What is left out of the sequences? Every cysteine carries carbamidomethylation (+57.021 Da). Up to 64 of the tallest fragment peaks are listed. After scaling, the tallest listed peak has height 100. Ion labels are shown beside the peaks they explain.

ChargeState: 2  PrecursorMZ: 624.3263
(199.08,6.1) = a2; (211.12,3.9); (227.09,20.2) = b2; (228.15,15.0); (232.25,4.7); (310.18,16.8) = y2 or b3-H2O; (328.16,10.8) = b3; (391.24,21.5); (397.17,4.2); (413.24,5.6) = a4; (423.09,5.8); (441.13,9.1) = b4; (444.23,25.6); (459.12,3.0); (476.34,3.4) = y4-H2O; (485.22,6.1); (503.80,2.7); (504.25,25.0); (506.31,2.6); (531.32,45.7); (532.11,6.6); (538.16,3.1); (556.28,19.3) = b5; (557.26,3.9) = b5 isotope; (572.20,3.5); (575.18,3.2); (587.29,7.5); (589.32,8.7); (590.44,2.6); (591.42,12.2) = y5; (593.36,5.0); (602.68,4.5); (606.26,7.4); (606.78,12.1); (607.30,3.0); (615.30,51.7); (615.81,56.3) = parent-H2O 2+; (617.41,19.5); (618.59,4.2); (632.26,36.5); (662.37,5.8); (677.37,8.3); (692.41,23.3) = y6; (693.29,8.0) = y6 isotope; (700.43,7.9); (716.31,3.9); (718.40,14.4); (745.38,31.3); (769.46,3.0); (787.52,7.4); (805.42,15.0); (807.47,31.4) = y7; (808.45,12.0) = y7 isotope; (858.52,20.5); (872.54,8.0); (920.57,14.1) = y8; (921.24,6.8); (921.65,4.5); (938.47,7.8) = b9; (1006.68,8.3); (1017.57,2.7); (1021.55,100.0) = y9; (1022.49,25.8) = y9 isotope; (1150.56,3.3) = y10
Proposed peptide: PETLDTPAIYK
Confidence: 99%
PTMs: none | Monoisotopic mass: 1246.6445 Da | Precursor mass error: -5.2 ppm | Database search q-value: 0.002 | From protein: Uncharacterized protein (AB1Y20_017562, A0AB34JPD4) | Organism: Prymnesium parvum | Neutral mass: 1246.638 Da | Cleavage: one end was not made by the enzyme | Residues whose order the peaks leave open: P7-I9, Y10-K11

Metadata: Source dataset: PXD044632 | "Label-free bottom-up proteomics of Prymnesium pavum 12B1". Origin (species): Prymnesium parvum. Sample details: strain: 12B1; material: lyophilized cell pellet; extract: tryptic peptides (urea/SDS lysate). The digesting enzyme was trypsin. Recorded with CID fragmentation (instrument: Orbitrap Fusion). Fragment tolerance: 0.5 m/z.